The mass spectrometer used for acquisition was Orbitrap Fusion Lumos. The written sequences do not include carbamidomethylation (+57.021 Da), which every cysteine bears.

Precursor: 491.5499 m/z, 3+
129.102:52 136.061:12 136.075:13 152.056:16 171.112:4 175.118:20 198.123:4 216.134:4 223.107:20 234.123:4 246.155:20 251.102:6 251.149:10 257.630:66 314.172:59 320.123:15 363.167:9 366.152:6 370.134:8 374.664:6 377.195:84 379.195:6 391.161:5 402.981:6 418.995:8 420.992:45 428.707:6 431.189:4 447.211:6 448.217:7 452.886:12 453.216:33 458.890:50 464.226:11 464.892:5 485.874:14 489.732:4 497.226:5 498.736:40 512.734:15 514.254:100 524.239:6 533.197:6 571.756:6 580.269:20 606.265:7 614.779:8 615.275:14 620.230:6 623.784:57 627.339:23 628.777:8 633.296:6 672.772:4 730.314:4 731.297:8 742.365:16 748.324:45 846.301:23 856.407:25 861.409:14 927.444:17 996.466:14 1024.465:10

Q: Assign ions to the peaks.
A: 175.118 [y1 +R], 246.155 [y2 +A], 377.195 [y3 +M], 514.254 [y4 +H], 257.630 [y4(2+)], 627.339 [y5 +L], 314.172 [y5(2+)], 742.365 [y6 +D], 856.407 [y7 +N], 428.707 [y7(2+)], 927.444 [y8 +A], 464.226 [y8(2+)], 672.772 [y11(2+) +SYS(ph)], 216.134 [b2 +KS], 379.195 [b3 +Y], 846.301 [b7], 497.226 [y4-NH3], 996.466 [y9-H3PO4], 498.736 [y9-H3PO4(2+)], 580.269 [y10-H3PO4(2+)], 623.784 [y11-H3PO4(2+)], 198.123 [b2-H2O], 448.217 [b4-H3PO4], 633.296 [b6-H3PO4], 748.324 [b7-H3PO4], 374.664 [b7-H3PO4(2+)], 861.409 [b8-H3PO4], 458.890 [prec-H3PO4(3+)], 485.874 [prec-NH3(3+)], 223.107 [int. SY-CO], 251.102 [int. SY], 251.149 [int. LH], 136.075 [imm Y]

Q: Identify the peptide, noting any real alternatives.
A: KSYS(ph)ANDLHMAR (prob. 99%)

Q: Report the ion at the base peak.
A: mz=514.254; ion=y4; description=the last 4 residues (HMAR), charge 1+